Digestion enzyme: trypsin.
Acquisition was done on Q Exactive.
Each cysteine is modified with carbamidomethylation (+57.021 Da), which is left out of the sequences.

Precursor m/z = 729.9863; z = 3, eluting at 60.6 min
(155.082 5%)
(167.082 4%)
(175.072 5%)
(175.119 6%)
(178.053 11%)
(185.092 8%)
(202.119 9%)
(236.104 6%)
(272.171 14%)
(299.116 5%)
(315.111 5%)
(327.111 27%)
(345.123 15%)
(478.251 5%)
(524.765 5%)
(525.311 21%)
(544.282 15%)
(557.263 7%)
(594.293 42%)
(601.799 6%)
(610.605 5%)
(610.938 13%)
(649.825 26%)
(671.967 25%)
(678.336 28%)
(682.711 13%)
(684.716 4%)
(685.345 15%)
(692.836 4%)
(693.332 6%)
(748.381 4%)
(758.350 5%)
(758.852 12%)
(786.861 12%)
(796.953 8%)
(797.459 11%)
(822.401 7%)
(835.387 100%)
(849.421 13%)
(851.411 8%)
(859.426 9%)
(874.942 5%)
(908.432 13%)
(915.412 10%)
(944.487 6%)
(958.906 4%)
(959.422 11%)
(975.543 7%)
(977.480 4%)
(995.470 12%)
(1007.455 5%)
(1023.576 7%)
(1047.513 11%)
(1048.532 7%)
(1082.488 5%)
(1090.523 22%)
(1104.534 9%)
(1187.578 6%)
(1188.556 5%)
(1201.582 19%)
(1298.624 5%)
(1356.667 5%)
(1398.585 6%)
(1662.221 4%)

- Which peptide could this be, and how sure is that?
  SSPSCPGCGPPGPGAHCPGVPR [99%]

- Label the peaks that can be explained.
  835.387: y17^2+ | 678.336: y14^2+ | 327.111: PSC-H2O internal | 649.825: y13^2+ | 671.967: y20^3+ | 525.311: y5 | 1201.582: y12 | 345.123: PSC internal | 685.345: y6 | 272.171: y2 | 786.861: y16^2+ | 1047.513: y10 | 915.412: y18^2+ | 1104.534: y11 | 185.092: SP internal | 822.401: y7 | 175.119: y1 | 758.350: y15^2+ | 1007.455: y20^2+ | 175.072: b2 | 315.111: CPG internal | 155.082: PG internal | 167.082: SP-H2O internal